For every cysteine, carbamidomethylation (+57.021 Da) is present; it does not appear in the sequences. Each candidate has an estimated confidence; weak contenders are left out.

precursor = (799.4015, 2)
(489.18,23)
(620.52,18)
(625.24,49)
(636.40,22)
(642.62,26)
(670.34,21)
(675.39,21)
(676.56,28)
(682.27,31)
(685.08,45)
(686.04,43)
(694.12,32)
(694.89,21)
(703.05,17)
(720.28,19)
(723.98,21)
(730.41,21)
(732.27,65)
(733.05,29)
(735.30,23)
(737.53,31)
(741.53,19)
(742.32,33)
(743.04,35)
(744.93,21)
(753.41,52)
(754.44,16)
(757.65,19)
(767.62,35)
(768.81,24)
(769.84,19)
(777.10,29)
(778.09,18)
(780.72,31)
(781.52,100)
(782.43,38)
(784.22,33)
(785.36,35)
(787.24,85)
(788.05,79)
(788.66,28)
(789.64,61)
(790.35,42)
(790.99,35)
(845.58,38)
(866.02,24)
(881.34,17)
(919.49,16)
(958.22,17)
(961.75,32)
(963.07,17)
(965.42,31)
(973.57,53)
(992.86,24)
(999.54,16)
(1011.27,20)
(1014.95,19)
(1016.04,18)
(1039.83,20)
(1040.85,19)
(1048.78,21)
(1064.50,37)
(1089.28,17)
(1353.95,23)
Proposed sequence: [Gln->pyro-Glu]-QAEQNAGALGWQLTK 90%
Molecular formula: C70H108N20O23
Share of listed intensity explained: 21%
Cleavages seen: 6 of 14
Protein match: NADP-dependent oxidoreductase domain-containing protein (KP509_06G066700, A0A8T2UJ66)
Position in protein: 295-309
Residues the ladder does not order: Q1-A6, Q12-K15
Peaks accounted for: 732.27 y6 | 973.57 y9 | 753.41 b8 | 625.24 b6 | 790.35 parent-H2O^2+ | 845.58 y7 | 682.27 b7 | 735.30 b8-H2O | 489.18 y4 | 675.39 y5 | 754.44 b8 isotope

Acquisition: The sample was sourced from Ceratopteris richardii. Sample conditions: run type: fraction series; material: frond extract; extract: native extract, size exclusion chromatography. The enzyme used for digestion was trypsin. Data acquired on Orbitrap Fusion. Fragment masses are of low resolution, good to about 0.5 m/z.